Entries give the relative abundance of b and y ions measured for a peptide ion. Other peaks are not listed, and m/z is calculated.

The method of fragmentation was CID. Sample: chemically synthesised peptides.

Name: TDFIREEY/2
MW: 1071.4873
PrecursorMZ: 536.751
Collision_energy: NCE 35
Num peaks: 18
182.081 36 y1
217.082 39 b2
311.124 4 y2
355.179 25 y5++
364.150 34 b3
381.693 2 b6++
428.714 33 y6++
440.166 3 y3
446.214 43 b7++
477.234 16 b4
486.227 4 y7++
596.267 58 y4
633.336 13 b5
709.352 47 y5
762.378 11 b6
856.420 100 y6
891.421 76 b7
971.447 3 y7

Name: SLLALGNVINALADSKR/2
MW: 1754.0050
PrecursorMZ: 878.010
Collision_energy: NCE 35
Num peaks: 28
314.207 11 b3
385.245 16 b4
390.246 2 y3
498.329 11 b5
505.273 10 y4
543.817 2 y10++
555.350 12 b6
576.310 4 y5
629.349 6 y12++
669.393 4 b7
685.891 11 y13++
689.394 5 y6
721.410 19 y14++
760.431 3 y7
768.461 10 b8
777.952 20 y15++
834.494 6 y16++
881.545 2 b9
987.558 3 y9
995.588 3 b10
1066.625 8 b11
1086.627 2 y10
1179.710 2 b12
1200.670 28 y11
1257.691 100 y12
1370.775 23 y13
1441.812 6 y14
1580.901 4 b16

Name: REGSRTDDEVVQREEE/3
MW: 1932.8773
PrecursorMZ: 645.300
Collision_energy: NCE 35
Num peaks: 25
286.151 1 b2
293.656 4 b5++
344.180 3 b6++
401.694 52 b7++
430.204 2 b4
459.207 100 b8++
523.729 16 b9++
562.247 5 y4
573.263 11 b10++
622.797 12 b11++
624.273 3 y10++
686.826 6 b12++
687.353 7 b6
690.305 7 y5
764.877 2 b13++
789.374 15 y6
796.363 1 y13++
802.380 2 b7
824.874 4 y14++
829.398 1 b14++
888.442 14 y7
889.395 15 y15++
893.919 3 b15++
1017.485 38 y8
1132.512 16 y9

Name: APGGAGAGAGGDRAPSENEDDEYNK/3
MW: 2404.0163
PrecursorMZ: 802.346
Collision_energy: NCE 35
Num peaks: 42
283.140 7 b4
354.177 10 b5
411.199 8 b6
424.219 10 y3
482.236 8 b7
498.236 7 b13++
533.755 10 b14++
539.257 7 b8
553.262 30 y4
578.225 3 y9++
582.281 3 b15++
610.294 8 b9
625.797 8 b16++
667.316 8 b10
668.289 25 y5
670.268 20 y11++
690.319 18 b17++
705.786 2 y12++
724.337 3 b11
783.316 20 y6
783.837 98 y13++
811.861 2 b19++
839.364 11 b12
841.350 8 y14++
869.861 28 y15++
898.372 48 y16++
912.358 7 y7
926.888 23 b21++
933.890 13 y17++
962.401 79 y18++
991.410 13 b22++
995.465 5 b13
997.920 25 y19++
1026.401 100 y8
1061.949 26 y21++
1066.502 5 b14
1072.941 8 b23++
1090.460 18 y22++
1118.970 82 y23++
1167.497 5 y24++
1339.528 3 y11
1379.630 3 b17

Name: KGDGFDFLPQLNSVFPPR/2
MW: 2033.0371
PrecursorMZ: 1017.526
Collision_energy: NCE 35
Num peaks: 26
301.151 2 b3
369.224 7 y3
505.241 4 b5
516.293 5 y4
615.361 2 y5
620.267 15 b6
702.393 4 y6
767.336 6 b7
816.436 7 y7
880.420 36 b8
881.944 20 b16++
929.520 5 y8
930.470 3 b17++
953.478 5 y17++
977.473 4 b9
1057.579 3 y9
1105.531 2 b10
1154.632 100 y10
1218.615 3 b11
1267.716 14 y11
1332.658 2 b12
1414.784 22 y12
1518.759 2 b14
1529.811 5 y13
1665.827 8 b15
1733.901 6 y15